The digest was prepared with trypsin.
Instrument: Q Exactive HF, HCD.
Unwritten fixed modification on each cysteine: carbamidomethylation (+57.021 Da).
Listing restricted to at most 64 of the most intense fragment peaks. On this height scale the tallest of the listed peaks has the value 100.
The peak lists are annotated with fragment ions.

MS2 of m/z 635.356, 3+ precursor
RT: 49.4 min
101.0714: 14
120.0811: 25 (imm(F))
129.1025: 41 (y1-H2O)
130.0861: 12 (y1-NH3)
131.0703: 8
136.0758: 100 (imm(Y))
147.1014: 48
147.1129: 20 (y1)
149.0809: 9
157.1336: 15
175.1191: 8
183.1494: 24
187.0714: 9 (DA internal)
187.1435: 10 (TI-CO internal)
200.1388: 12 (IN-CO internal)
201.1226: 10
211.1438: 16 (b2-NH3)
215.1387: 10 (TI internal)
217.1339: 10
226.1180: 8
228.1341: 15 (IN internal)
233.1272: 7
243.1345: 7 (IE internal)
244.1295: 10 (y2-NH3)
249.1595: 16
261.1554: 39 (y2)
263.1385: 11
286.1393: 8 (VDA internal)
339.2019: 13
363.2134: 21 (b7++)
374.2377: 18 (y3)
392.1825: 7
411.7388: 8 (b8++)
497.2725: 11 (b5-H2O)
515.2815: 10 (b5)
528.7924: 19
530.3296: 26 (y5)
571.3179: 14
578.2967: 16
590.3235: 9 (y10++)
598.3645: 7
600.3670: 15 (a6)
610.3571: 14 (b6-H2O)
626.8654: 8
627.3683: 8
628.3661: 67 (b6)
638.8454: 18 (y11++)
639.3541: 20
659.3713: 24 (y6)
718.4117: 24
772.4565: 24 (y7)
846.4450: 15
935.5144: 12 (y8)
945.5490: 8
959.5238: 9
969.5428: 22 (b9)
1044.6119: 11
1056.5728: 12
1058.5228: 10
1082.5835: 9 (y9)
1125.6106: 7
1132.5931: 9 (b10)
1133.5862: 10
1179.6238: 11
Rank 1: KVDATIPPFYIEGVINK (confident)
PTMs: none; Formula: C90H142N20O25; Calculated mass: 1903.0455 Da; Share of listed intensity explained: 61%; Bond coverage: 11 of 16; Residues whose order the peaks leave open: K1-T5, G13-V14